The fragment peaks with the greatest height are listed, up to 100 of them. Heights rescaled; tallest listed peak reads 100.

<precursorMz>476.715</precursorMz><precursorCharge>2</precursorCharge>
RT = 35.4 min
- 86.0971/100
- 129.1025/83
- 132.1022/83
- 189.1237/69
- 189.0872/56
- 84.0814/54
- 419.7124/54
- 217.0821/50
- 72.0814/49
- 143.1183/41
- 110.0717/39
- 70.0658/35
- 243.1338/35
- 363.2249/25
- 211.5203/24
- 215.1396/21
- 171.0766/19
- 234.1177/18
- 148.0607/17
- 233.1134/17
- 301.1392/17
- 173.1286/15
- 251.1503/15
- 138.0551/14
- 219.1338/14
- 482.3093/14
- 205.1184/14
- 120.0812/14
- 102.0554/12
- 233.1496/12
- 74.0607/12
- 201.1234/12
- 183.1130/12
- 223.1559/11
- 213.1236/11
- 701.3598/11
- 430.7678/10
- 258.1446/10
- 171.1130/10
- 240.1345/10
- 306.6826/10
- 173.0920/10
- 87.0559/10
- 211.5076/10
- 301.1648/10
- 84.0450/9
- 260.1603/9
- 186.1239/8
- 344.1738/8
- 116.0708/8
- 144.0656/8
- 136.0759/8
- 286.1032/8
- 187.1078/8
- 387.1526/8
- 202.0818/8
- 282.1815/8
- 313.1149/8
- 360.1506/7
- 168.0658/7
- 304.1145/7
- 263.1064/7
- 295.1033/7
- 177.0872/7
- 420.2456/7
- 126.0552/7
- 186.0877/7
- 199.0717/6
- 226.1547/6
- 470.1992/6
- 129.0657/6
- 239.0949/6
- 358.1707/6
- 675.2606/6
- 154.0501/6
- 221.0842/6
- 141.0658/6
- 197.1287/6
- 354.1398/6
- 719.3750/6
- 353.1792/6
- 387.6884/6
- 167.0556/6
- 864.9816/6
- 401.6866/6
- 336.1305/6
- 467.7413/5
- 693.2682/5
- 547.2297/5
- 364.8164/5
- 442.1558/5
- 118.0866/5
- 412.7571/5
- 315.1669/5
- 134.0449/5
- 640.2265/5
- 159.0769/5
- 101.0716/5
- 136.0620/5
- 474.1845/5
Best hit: SESTSSNAGL [almost certain]
PTMs: none
Calculated mass: 951.4145 Da
Bonds covered: 5 of 9
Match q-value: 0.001
Source protein: Adrenocortical dysplasia protein homolog (ACD, Q96AP0)
Organism: Homo sapiens
What each peak is:
T immonium: 74.0607
E-18 immonium: 84.0450
L/I immonium: 86.0971
N immonium: 87.0559
E immonium: 102.0554
y1: 132.1022
y2-18: 171.1130
a2: 189.0872
y2: 189.1237
b2-18: 199.0717
b2: 217.0821
y3: 260.1603
b3-18: 286.1032
b3: 304.1145
internal SSNA: 360.1506
b4-18: 387.1526
b5-18: 474.1845
b7-18: 675.2606
b7: 693.2682

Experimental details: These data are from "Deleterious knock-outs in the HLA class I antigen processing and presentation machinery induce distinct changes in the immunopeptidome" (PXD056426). Sample: Homo sapiens. Experimental condition: strain: HAP1; material: cultured cells; extract: HLA class I immunopeptides (W6/32 immunoprecipitation). Measurement was carried out with no protease digestion. How were the spectra acquired? On Q Exactive HF, using HCD.